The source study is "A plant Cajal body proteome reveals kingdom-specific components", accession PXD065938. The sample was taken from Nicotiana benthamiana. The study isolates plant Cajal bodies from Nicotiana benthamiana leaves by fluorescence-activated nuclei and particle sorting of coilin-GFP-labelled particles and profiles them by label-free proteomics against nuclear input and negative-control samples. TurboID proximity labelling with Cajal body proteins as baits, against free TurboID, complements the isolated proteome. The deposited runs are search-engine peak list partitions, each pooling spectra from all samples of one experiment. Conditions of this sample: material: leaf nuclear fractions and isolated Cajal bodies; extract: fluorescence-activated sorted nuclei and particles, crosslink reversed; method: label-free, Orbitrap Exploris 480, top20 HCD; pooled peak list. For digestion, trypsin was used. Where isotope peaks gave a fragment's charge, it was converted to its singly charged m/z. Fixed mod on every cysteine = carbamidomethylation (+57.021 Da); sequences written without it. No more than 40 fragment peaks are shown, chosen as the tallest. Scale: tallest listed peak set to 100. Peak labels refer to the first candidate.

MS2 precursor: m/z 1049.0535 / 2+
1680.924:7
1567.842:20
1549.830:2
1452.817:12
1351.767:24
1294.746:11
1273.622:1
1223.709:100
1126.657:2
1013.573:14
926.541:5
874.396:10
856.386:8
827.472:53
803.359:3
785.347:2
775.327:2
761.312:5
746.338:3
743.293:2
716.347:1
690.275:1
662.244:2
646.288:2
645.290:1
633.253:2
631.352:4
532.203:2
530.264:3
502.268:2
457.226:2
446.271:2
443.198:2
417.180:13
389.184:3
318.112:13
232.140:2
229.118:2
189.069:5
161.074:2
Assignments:
mz,ion
232.140,y2 +GR
446.271,y4 +TL
631.352,y7 +GGA
827.472,y9 +PV
926.541,y10 +V
1013.573,y11 +S
1126.657,y12 +I
1223.709,y13 +P
1294.746,y14 +A
1351.767,y15 +G
1452.817,y16 +T
1567.842,y17 +D
1680.924,y18 +I
189.069,b2 +GM
318.112,b3 +E
417.180,b4 +V
530.264,b5 +I
645.290,b6 +D
746.338,b7 +T
803.359,b8 +G
874.396,b9 +A
1549.830,y17-H2O
785.347,b8-H2O
856.386,b9-H2O
161.074,a2
389.184,a4
502.268,a5
229.118,internal EV
457.226,internal EVID
ID: GMEVIDTGAPISVPVGGATLGR
Est. probability: 99%
Mods: none; Theoretical neutral mass: 2096.0936 Da; Explained intensity: 94%; Backbone bonds with an ion: 15 of 21; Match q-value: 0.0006; Observed mass: 2096.092 Da